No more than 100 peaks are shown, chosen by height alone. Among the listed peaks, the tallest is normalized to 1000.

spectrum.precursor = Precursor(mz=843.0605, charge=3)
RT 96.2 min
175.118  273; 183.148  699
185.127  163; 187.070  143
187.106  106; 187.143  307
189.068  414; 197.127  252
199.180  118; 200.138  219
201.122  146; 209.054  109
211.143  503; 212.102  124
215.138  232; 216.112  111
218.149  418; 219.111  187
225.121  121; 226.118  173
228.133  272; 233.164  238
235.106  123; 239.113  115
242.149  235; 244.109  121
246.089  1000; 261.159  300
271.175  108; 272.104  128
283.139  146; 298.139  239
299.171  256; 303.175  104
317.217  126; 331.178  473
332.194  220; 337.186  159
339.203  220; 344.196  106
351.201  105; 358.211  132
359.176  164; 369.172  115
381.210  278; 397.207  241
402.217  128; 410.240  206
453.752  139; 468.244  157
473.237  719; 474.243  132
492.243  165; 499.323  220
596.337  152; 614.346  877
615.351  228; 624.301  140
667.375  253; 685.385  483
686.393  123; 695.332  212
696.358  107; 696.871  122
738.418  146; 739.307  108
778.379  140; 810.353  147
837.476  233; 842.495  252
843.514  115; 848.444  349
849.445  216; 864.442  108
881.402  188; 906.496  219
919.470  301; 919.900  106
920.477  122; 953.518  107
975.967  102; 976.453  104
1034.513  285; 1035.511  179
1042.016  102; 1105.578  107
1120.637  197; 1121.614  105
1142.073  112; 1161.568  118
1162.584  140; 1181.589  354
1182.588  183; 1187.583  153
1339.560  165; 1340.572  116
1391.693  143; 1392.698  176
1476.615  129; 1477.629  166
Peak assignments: y2 +AK 218.15; y3 +Y 381.21; y5 +DQ 624.30; y6 +A 695.33; y7 +D 810.35; y8 +A 881.40; y12 1339.56; y13 +H 1476.62; y17++ 975.97; b2 +MG 189.07; b3 +G 246.09; b4 +L 359.18; y2-H2O 200.14; y2-NH3 201.12; y4-NH3 492.24; a4 331.18; y12 isotope 1340.57; y13 isotope 1477.63
Proposed peptides: {"MGGLAFIFLTHEDDVADADQYAK": "99%"}
Modifications: none; Calculated mass: 2526.1737 Da; Intensity explained: 22%; Backbone bonds with an ion: 12 of 22; From protein: Metallo-beta-lactamase superfamily hydrolase (NITMOv2_0029, A0A0K2G6B3); Neutral mass: 2526.160 Da; Residues whose order the peaks leave open: M1-G2, A5-F6, I7-T10, E12-V15, D19-Q20, A22-K23

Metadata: The sample derives from Nitrospira moscoviensis. Sample conditions: run type: fraction series; strain: M-1; genome: NZ_CP011801.1; material: cells; medium: NOB mineral salts medium with nitrite; setting: membrane bioreactor, steady state; extract: soluble protein fraction, high pH reversed-phase fractionated; fraction: high pH fraction 6. Cleavage enzyme: trypsin. The instrument used was Q Exactive.